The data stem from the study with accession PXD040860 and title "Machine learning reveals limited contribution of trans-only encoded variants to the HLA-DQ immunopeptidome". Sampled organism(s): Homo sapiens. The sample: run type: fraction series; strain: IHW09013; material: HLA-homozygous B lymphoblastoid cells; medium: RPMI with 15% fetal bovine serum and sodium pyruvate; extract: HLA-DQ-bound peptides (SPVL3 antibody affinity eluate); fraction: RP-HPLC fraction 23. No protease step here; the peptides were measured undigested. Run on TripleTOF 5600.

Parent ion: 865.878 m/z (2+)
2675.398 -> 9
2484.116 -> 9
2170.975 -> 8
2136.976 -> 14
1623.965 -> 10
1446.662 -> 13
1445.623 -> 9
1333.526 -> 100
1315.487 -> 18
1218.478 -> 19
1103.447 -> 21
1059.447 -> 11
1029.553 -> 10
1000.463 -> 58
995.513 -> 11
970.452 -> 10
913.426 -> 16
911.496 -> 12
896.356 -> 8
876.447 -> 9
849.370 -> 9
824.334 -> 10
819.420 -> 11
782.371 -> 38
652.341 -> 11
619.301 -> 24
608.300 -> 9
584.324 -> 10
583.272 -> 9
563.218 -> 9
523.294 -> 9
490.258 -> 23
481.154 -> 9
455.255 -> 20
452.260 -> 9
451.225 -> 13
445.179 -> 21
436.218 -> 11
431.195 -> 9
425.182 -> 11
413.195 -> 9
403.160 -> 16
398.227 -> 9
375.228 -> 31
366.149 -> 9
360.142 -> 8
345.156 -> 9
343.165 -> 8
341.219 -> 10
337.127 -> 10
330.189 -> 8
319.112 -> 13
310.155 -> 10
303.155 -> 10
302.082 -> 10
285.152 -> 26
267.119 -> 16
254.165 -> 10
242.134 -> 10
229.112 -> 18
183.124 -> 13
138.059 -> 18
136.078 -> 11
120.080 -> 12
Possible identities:
1) GLNLDDCSMYEDISR	confident, 99%
Modified residues: none
Formula: C70H111N19O28S2
Theoretical neutral mass: 1729.7287 Da
Cleavages seen: 9 of 14
From protein: B-cell antigen receptor complex-associated protein alpha chain (CD79A, P11912)
Protein positions: 190-204
Taxon: Homo sapiens
Observed mass: 1729.741 Da
Assignments: 136.078 (imm Y), 285.152 (b3), 341.219 (LNL internal), 375.228 (y3), 490.258 (y4), 619.301 (y5), 782.371 (y6), 913.426 (y7), 1103.447 (y9), 1218.478 (y10), 1315.487 (y11-H2O), 1333.526 (y11)